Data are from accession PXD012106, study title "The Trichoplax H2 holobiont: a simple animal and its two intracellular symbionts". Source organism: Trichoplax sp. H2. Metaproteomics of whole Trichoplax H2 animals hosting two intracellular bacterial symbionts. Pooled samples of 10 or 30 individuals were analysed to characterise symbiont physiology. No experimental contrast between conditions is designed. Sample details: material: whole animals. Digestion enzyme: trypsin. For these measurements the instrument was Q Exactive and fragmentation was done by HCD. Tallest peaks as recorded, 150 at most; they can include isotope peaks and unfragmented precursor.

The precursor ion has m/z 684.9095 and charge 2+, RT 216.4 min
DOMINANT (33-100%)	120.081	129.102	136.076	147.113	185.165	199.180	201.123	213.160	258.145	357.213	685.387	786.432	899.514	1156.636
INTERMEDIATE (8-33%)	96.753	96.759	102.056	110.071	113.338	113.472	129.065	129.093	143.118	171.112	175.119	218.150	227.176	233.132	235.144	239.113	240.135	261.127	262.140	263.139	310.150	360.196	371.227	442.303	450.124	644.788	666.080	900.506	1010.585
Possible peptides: {"VLSGIITPEQIAK": "confident"}
Modifications: none
Precursor mass error: +1.5 ppm
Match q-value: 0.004
Observed mass: 1367.804 Da
Stretches of unproven order: V1-L2, S3-G4, T7-I11
Fragment matches: 185.165 a2, 129.102 y1-H2O, 899.514 y8, 786.432 y7, 213.160 b2, 357.213 b4, 258.145 int(LSG), 147.113 y1, 201.123 y2-NH3, 218.150 y2, 240.135 int(LSG-H2O), 371.227 int(LSGI), 102.056 E immonium